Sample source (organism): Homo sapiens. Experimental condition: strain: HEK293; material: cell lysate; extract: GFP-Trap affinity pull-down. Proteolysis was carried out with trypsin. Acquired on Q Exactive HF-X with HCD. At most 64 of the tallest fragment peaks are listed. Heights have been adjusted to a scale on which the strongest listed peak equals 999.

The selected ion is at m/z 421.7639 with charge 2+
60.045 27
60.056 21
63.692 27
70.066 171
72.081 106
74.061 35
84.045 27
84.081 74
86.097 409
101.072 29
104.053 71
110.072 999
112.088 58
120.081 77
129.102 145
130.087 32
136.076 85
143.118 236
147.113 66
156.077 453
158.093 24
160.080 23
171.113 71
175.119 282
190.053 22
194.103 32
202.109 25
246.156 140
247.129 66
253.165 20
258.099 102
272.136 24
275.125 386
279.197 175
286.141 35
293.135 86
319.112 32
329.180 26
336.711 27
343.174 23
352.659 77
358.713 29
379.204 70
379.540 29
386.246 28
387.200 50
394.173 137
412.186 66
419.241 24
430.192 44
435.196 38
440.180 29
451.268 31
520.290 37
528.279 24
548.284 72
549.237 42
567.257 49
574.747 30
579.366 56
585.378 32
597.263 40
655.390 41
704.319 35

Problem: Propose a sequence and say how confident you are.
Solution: AVDLIRR (85%)

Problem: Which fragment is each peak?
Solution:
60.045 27 unassigned
60.056 21 unassigned
63.692 27 unassigned
70.066 171 unassigned
72.081 106 Imm-V
74.061 35 unassigned
84.045 27 unassigned
84.081 74 unassigned
86.097 409 Imm-L/I
101.072 29 unassigned
104.053 71 unassigned
110.072 999 unassigned
112.088 58 Imm-R-NH3
120.081 77 unassigned
129.102 145 unassigned
130.087 32 unassigned
136.076 85 unassigned
143.118 236 a2
147.113 66 unassigned
156.077 453 unassigned
158.093 24 y1-NH3
160.080 23 unassigned
171.113 71 b2
175.119 282 y1
190.053 22 unassigned
194.103 32 unassigned
202.109 25 unassigned
246.156 140 unassigned
247.129 66 unassigned
253.165 20 unassigned
258.099 102 unassigned
272.136 24 unassigned
275.125 386 unassigned
279.197 175 y4^2+
286.141 35 b3
293.135 86 unassigned
319.112 32 unassigned
329.180 26 unassigned
336.711 27 y5^2+
343.174 23 unassigned
352.659 77 unassigned
358.713 29 unassigned
379.204 70 unassigned
379.540 29 unassigned
386.246 28 y6^2+
387.200 50 unassigned
394.173 137 unassigned
412.186 66 unassigned
419.241 24 unassigned
430.192 44 unassigned
435.196 38 unassigned
440.180 29 unassigned
451.268 31 unassigned
520.290 37 unassigned
528.279 24 unassigned
548.284 72 unassigned
549.237 42 unassigned
567.257 49 unassigned
574.747 30 unassigned
579.366 56 unassigned
585.378 32 unassigned
597.263 40 unassigned
655.390 41 y5-NH3
704.319 35 unassigned